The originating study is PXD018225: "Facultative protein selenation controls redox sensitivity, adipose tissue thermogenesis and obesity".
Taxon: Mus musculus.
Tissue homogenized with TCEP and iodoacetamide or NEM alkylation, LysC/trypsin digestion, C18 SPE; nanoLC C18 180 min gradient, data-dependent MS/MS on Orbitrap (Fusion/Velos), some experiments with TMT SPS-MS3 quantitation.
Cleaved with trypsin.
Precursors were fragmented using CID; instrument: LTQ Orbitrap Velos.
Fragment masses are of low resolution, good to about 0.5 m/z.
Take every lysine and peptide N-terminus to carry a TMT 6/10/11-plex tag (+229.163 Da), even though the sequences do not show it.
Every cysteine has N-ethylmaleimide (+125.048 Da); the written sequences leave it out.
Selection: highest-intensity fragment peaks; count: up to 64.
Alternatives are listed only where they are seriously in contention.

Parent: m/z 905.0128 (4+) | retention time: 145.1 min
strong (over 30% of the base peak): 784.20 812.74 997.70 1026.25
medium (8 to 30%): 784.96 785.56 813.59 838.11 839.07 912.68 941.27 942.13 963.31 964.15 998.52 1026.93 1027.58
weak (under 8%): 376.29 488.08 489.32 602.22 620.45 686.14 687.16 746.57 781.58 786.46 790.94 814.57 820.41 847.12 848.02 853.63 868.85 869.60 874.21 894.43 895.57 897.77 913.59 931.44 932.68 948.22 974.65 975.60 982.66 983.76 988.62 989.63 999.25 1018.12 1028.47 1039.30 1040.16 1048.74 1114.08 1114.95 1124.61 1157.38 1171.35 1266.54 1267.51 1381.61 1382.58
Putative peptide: VVGYFVSGCDPTIMGIGPVPAIN[Deamidated]GALKK, probability 80%
Observed mass: 3616.022 Da
Labelled peaks: [(376.29, "y1"), (686.14, "y9^2"), (784.20, "y11^2"), (812.74, "y12^2"), (894.43, "b6"), (895.57, "b6 iso1"), (897.77, "y14^2"), (912.68, "b14^2"), (941.27, "b15^2"), (963.31, "y15^2"), (974.65, "y5"), (988.62, "b16-18^2"), (997.70, "b16^2"), (1026.25, "b17^2"), (1266.54, "b9"), (1267.51, "b9 iso1"), (1381.61, "b10"), (1382.58, "b10 iso1")]